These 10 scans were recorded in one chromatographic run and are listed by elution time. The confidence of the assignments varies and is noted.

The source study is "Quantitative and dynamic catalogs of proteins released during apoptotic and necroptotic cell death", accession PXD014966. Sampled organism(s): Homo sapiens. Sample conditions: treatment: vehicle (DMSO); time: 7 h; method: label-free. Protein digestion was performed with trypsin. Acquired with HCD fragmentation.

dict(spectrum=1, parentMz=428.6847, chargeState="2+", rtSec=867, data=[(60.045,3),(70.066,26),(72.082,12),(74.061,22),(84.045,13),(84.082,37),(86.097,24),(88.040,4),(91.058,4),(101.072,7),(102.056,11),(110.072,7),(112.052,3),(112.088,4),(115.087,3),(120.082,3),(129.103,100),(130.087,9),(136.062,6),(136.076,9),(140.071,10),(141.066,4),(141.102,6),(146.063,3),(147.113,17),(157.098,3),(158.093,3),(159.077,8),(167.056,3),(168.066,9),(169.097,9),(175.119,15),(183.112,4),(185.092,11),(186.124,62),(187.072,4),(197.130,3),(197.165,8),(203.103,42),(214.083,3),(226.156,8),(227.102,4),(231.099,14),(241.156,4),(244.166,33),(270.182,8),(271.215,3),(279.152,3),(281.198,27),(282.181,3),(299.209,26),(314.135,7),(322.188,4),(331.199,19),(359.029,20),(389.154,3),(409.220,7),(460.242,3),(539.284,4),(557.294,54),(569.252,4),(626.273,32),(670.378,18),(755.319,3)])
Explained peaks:
ion	m/z
S immonium	60.045
a1	74.061
E-18 immonium	84.045
E immonium	102.056
R-17 immonium	112.088
F immonium	120.082
y1-17	158.093
y1	175.119
a2	203.103
b2	231.099
y2	322.188
y3	409.220
y4	569.252
y5	626.273
y6	755.319
Interpretation: TEGC[Carbamidomethyl]SFR
Estimated probability: 0.90
Mass error: +0.4 ppm | Residues whose order the peaks leave open: none

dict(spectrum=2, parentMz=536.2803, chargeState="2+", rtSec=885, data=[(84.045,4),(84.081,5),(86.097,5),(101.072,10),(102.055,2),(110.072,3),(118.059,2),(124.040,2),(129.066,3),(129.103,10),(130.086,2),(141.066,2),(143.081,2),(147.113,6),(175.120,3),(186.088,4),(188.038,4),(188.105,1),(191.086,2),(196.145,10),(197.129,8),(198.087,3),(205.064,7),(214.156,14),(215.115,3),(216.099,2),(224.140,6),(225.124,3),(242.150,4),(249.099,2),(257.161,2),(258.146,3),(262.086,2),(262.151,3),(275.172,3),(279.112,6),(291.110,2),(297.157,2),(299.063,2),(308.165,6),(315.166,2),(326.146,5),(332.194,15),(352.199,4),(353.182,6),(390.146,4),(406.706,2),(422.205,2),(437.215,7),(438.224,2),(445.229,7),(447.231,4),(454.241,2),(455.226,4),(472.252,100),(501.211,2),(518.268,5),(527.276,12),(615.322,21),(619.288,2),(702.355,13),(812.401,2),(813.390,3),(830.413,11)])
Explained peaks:
ion	m/z
Q-17 immonium	84.045
L/I immonium	86.097
a1	101.072
internal-AG	129.066
y1	175.120
internal-GQ	186.088
internal-QS-28	188.105
internal-QS-18	198.087
a2	214.156
internal-QS	216.099
b2-18	224.140
b2-17	225.124
b2	242.150
y2	262.151
y6^2+	308.165
b3-18	352.199
b3-17	353.182
y8-18^2+	406.706
y4	447.231
y9^2+	472.252
y5	518.268
prec-18^2+	527.276
y6	615.322
y7	702.355
y8-18	812.401
y8-17	813.390
y8	830.413
Interpretation: QIQSPAGQSR
Estimated probability: 0.99
Mass error: -0.8 ppm | Residues whose order the peaks leave open: G7-Q8

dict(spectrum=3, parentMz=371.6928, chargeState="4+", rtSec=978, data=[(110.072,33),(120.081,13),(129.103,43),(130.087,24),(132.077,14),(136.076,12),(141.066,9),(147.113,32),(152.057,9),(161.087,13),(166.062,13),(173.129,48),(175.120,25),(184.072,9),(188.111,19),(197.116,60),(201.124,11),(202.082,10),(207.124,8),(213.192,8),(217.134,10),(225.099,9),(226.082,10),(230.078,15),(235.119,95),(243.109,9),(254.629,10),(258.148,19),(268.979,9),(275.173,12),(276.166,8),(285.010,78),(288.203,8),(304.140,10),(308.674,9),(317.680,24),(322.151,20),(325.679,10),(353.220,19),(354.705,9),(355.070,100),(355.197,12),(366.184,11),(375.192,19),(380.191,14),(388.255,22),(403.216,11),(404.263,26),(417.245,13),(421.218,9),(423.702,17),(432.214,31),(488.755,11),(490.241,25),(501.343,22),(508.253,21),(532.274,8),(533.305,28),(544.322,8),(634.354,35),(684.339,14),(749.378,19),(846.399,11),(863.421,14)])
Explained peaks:
ion	m/z
H immonium	110.072
y1-18	129.103
y1-17	130.087
y1	147.113
internal-SL-28	173.129
internal-SL	201.124
internal-ND-28	202.082
a2	207.124
internal-HS	225.099
internal-ND	230.078
b2	235.119
b5^2+	254.629
y4-18^2+	258.148
b3-18	304.140
y5-18^2+	308.674
y5^2+	317.680
b3	322.151
y6-18^2+	366.184
y6^2+	375.192
y3	404.263
b4	421.218
y7-17^2+	423.702
y7^2+	432.214
y8^2+	488.755
b5-18	490.241
b5	508.253
y9^2+	532.274
y4	533.305
y5	634.354
y6	749.378
y7-17	846.399
y7	863.421
Interpretation: PHSVSLNDTETRK
Estimated probability: 0.99
Mass error: -0.4 ppm | Residues whose order the peaks leave open: P1-H2, T11-R12

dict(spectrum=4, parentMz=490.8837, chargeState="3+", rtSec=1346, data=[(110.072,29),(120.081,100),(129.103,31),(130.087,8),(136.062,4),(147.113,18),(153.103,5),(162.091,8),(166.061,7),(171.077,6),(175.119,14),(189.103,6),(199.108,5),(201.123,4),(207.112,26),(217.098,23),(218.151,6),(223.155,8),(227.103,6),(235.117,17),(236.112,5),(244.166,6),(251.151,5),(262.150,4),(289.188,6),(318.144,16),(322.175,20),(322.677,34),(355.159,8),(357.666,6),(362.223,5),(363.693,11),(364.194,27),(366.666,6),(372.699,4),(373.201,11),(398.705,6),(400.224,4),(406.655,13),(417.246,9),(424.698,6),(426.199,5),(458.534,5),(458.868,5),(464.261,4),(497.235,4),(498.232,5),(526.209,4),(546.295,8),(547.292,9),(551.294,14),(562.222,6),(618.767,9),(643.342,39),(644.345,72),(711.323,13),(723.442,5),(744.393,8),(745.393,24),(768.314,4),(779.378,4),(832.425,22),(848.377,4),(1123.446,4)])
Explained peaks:
ion	m/z
H immonium	110.072
F immonium	120.081
y1	175.119
b2	235.117
y7^2+	424.698
y11^3+	458.534
y11^3+ iso1	458.868
y4	464.261
internal-HIC[Carbamidomethyl]D	526.209
y5	551.294
y9^2+	562.222
y10^2+	618.767
y6	711.323
y7	848.377
y9	1123.446
Interpretation: PHIC[Carbamidomethyl]DHC[Carbamidomethyl]SAAFR
Estimated probability: 0.95
Mass error: +0.0 ppm | Residues whose order the peaks leave open: C4-D5, A9-F11

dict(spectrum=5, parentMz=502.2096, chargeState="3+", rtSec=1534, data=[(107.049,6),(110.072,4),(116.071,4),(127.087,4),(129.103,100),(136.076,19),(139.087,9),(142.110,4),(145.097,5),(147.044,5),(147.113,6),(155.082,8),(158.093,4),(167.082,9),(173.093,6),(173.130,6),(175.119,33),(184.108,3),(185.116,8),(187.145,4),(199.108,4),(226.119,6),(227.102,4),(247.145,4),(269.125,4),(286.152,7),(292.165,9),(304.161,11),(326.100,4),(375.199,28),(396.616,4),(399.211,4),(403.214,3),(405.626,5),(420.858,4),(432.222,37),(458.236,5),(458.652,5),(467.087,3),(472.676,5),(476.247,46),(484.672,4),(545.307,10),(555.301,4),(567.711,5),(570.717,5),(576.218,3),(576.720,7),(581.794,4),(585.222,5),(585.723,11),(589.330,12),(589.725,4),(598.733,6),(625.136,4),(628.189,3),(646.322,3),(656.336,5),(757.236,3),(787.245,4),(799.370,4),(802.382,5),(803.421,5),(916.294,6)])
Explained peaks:
ion	m/z
Y immonium	136.076
y1-17	158.093
y1	175.119
y2-18	286.152
b2	292.165
y2	304.161
y3	375.199
y4-18	458.236
b7^2+	458.652
y4	476.247
y5	589.330
internal-PE[Cation:Fe]SEE	625.136
b6	787.245
b7	916.294
Interpretation: YKPESEELTAER with an iron(III) ion in place of three protons (+52.911 Da) (unlocalised)
Estimated probability: 0.90

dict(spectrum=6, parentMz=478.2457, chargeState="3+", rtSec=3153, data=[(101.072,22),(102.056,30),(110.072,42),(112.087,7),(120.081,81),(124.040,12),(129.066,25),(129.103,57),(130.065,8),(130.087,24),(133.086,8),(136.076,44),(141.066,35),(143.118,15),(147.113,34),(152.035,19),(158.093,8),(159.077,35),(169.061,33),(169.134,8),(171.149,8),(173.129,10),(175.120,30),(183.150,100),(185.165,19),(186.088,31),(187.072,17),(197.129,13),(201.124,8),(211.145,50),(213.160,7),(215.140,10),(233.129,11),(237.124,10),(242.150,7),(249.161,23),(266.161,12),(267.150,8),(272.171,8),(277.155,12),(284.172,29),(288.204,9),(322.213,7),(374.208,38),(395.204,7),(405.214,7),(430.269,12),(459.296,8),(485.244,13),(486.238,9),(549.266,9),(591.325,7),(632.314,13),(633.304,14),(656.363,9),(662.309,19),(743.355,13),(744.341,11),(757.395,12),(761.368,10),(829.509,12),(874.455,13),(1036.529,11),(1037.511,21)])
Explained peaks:
ion	m/z
Q immonium	101.072
H immonium	110.072
F immonium	120.081
y1-18	129.103
y1-17	130.087
Y immonium	136.076
y1	147.113
a2	158.093
b2-17	169.061
b2	186.088
y2-18	266.161
y2-17	267.150
y2	284.172
internal-PIY	374.208
internal-YIQ	405.214
y4	486.238
y5	633.304
y6-18	743.355
y6-17	744.341
y6	761.368
y7	874.455
y8	1037.511
Interpretation: GQPIYIQFSN[Deamidated]HK
Estimated probability: 0.65
Alternatives: GQPIYIQ[Deamidated]FSNHK 0.30
These differ only in where the modification sits.

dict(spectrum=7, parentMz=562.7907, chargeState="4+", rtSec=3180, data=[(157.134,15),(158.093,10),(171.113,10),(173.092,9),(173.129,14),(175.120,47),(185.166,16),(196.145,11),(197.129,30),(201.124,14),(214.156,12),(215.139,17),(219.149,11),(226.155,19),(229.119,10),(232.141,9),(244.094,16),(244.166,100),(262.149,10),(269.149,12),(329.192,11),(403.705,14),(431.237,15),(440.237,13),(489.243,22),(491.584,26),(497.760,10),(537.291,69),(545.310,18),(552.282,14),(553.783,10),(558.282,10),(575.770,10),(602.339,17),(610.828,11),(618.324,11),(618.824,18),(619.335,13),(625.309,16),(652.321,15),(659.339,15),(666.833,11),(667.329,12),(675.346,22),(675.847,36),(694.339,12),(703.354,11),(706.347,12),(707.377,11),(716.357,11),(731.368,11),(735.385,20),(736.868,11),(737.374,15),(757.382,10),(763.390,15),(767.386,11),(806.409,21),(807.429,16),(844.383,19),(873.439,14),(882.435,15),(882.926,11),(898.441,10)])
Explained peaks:
ion	m/z
y1-17	158.093
y1	175.120
a2	215.139
y4^2+	269.149
b7-18^2+	431.237
y3	440.237
y4	537.291
b10^2+	618.324
b10^2+ iso1	618.824
y5	652.321
b11-17^2+	666.833
b11^2+	675.346
b11^2+ iso1	675.847
y12-18^2+	731.368
Interpretation: ELRETHLNELNIMDPQHR picked at isotope +3
Estimated probability: 0.75

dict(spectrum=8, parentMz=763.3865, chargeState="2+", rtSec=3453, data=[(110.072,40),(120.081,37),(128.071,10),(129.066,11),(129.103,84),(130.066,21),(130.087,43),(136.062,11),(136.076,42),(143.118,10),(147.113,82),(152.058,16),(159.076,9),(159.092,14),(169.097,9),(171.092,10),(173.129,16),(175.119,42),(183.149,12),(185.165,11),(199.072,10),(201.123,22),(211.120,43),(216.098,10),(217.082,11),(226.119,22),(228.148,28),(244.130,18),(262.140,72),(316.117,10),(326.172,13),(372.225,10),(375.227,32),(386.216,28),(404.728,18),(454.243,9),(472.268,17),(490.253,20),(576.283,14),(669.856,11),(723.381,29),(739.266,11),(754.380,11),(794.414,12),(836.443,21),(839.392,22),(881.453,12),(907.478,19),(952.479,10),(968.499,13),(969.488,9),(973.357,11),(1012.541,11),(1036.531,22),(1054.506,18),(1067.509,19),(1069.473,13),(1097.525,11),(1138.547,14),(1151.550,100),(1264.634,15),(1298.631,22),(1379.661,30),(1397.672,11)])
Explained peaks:
ion	m/z
F immonium	120.081
y1-18	129.103
y1-17	130.087
y1	147.113
b2-17	211.120
b2	228.148
y2-18	244.130
y2	262.140
internal-AED	316.117
y3	375.227
b9^2+	454.243
b4	472.268
y4	490.253
b11^2+	576.283
prec-18^2+	754.380
b8	836.443
b9	907.478
b10	1036.531
y10	1054.506
b11	1151.550
b12	1264.634
y12	1298.631
b13	1379.661
Interpretation: ARPFPD[Dehydrated]GLAEDIDK
Estimated probability: 0.85
Mass error: +0.8 ppm | Residues whose order the peaks leave open: A1-R2, P3-F4, P5-L8

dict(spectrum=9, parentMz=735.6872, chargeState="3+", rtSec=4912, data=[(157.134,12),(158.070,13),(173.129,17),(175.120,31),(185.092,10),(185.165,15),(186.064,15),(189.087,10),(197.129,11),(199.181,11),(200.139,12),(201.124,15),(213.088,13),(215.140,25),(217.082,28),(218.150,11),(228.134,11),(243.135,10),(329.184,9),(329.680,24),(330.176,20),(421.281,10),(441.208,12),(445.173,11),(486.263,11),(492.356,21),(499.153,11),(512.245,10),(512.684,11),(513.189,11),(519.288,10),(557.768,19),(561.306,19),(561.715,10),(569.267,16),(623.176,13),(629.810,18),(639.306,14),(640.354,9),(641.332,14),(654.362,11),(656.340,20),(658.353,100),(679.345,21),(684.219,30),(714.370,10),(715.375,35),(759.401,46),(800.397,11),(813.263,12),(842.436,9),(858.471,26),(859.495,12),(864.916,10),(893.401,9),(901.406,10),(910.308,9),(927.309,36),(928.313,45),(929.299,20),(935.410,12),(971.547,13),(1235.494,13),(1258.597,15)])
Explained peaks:
ion	m/z
y2-18	200.139
y2-17	201.124
y2	218.150
y3-17	329.184
y6^2+	329.680
internal-PPLL	421.281
internal-PSQQ	441.208
internal-PSQQA	512.245
y5	561.306
y6-17	641.332
y6	658.353
b6	684.219
y7	759.401
b7	813.263
y8	858.471
b8	927.309
y9	971.547
Interpretation: AAYPDLENPPLLVTPSQQAK + an iron(III) ion in place of three protons (+52.911 Da) (site open)
Estimated probability: 0.40

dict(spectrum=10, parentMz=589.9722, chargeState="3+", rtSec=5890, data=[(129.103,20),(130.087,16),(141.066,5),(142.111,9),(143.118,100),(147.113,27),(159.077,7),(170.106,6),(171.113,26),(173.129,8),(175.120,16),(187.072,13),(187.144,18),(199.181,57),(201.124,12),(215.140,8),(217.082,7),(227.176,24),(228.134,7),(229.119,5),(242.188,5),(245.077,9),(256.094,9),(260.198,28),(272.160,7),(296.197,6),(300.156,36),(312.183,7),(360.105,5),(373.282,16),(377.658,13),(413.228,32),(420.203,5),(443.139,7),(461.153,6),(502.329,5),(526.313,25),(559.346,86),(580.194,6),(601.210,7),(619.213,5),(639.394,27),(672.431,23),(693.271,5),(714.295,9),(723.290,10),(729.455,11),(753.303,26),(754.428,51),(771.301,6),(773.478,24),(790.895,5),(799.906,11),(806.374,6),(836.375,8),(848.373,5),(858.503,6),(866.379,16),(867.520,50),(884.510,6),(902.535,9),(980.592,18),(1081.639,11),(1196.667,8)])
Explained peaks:
ion	m/z
y1-18	129.103
y1-17	130.087
y1	147.113
y3^2+	187.144
a2	199.181
b2	227.176
y2-18	242.188
y2	260.198
internal-ISA	272.160
b3-18	296.197
internal-IGE	300.156
y3	373.282
y4	502.329
y5	559.346
y6	672.431
b7	753.303
y7	773.478
b8-18	848.373
b8	866.379
y8-18	884.510
Interpretation: ILSISADIETIGEILK with an iron(III) ion in place of three protons (+52.911 Da); the site is not settled
Estimated probability: 0.90